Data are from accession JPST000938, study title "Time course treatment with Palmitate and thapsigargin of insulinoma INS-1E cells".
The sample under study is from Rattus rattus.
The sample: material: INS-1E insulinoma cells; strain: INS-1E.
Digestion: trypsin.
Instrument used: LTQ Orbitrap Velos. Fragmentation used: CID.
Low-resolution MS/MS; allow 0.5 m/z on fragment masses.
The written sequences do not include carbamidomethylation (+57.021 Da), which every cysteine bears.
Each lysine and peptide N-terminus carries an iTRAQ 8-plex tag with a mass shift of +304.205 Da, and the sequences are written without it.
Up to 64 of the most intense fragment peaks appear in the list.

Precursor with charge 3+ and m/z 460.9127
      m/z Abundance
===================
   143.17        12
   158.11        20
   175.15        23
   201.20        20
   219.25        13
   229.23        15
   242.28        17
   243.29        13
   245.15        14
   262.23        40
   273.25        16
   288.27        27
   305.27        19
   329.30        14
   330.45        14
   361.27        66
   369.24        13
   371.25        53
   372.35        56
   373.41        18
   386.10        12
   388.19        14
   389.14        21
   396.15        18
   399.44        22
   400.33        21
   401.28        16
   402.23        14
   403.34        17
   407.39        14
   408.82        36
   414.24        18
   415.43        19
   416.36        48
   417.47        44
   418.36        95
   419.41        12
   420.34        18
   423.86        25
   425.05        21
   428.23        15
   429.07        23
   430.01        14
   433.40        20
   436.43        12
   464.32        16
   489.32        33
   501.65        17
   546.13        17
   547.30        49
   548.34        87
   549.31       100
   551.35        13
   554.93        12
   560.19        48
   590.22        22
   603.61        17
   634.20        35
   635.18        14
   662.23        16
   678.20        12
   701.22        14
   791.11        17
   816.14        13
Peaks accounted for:
y1+	175.15
y2+	262.23
y3+	361.27
y4+	489.32
b1+	418.36
b2+	547.30
b4++	396.15
b7++	560.19
y1-NH3+	158.11
y4++ or y2-NH3+	245.15
b1+ iso1	419.41
Possible identities:
- IEDETQVSR, probability 99%
Modifications: only the fixed ones
Monoisotopic mass: 1379.7199 Da
Precursor error: -2.6 ppm
Bonds covered: 7 of 8
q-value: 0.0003
Neutral mass: 1379.716 Da
Order not fixed by the main ion series: D3-E4